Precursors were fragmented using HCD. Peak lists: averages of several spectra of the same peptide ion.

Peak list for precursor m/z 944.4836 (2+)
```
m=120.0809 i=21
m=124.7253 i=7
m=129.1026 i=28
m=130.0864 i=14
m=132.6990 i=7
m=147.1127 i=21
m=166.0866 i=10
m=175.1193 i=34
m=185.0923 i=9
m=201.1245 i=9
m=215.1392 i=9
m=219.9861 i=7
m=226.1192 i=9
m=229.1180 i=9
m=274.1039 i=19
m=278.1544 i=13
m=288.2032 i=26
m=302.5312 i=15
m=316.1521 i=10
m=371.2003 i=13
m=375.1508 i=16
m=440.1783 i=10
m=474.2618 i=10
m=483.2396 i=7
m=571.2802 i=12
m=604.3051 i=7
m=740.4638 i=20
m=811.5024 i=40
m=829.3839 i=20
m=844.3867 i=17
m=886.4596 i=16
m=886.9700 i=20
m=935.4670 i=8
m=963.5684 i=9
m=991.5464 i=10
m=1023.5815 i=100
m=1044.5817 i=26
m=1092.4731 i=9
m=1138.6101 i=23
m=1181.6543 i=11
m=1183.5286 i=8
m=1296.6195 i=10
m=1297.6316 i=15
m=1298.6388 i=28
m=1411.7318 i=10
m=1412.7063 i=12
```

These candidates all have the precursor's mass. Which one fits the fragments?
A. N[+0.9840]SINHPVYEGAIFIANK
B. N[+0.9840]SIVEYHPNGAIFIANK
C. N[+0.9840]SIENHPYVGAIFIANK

B, N[+0.9840]SIVEYHPNGAIFIANK. The b and y ion matches total 5 for A, 9 for B and 5 for C.

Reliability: very high, 98%
Peak labels: 120.0809 -> imm(F), 129.1026 -> y1-H2O, 130.0864 -> y1-NH3, 147.1127 -> y1, 316.1521 -> b3, 474.2618 -> y9^2, 844.3867 -> b7, 886.9700 -> y16^2, 935.4670 -> precursor-H2O^2, 1044.5817 -> y10, 1181.6543 -> y11, 1183.5286 -> b11, 1296.6195 -> b12, 1297.6316 -> b12 isotope